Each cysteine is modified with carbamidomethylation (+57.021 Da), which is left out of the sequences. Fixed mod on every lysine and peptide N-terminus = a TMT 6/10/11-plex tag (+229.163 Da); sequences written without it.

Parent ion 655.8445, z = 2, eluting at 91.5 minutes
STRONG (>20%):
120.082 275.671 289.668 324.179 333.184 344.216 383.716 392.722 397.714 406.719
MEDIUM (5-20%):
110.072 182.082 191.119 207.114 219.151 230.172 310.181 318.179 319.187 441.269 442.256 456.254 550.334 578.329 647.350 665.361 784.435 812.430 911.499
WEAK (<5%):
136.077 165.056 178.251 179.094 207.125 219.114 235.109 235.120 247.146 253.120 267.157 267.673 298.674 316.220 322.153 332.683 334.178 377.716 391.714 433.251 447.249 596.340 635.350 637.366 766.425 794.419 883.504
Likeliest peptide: NPHSFVFAY [high, 99%]
Precursor mass error: +6.6 ppm; Backbone bonds with an ion: 8 of 8; Source protein: isochorismate synthase (Dhaf_0469, B8FTY7); Location: 176-184; Organism: Desulfitobacterium hafniense; Peptide ends: one end was not made by the enzyme; Order not shown by the fragments: none
Interpreted peaks: 110.072 [Imm-H]; 120.082 [Imm-F]; 136.077 [Imm-Y]; 182.082 [y1]; 191.119 [internal FA-CO]; 207.125 [internal PH-CO]; 219.114 [internal FA]; 219.151 [internal FV-CO]; 230.172 [whole tag]; 235.109 [y2-H2O]; 235.120 [internal PH]; 247.146 [internal FV]; 253.120 [y2]; 316.220 [a1]; 322.153 [internal PHS]; 324.179 [b4-H2O²⁺]; 333.184 [b4²⁺]; 334.178 [internal SFV]; 344.216 [b1]; 397.714 [b5-H2O²⁺]; 406.719 [b5²⁺]; 441.269 [b2]; 447.249 [b6-H2O²⁺]; 456.254 [b6²⁺]; 550.334 [a3]; 578.329 [b3]; 637.366 [a4]; 647.350 [b4-H2O]; 665.361 [b4]; 784.435 [a5]; 794.419 [b5-H2O]; 812.430 [b5]; 883.504 [a6]; 911.499 [b6]

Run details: Biological source: Desulfitobacterium hafniense DCB-2. Sample details: strain: DCB-2; material: cells; extract: OFF-Gel peptide fraction; fraction: 09. The enzyme used for digestion was trypsin. Recorded with HCD fragmentation (instrument: Orbitrap Fusion Lumos).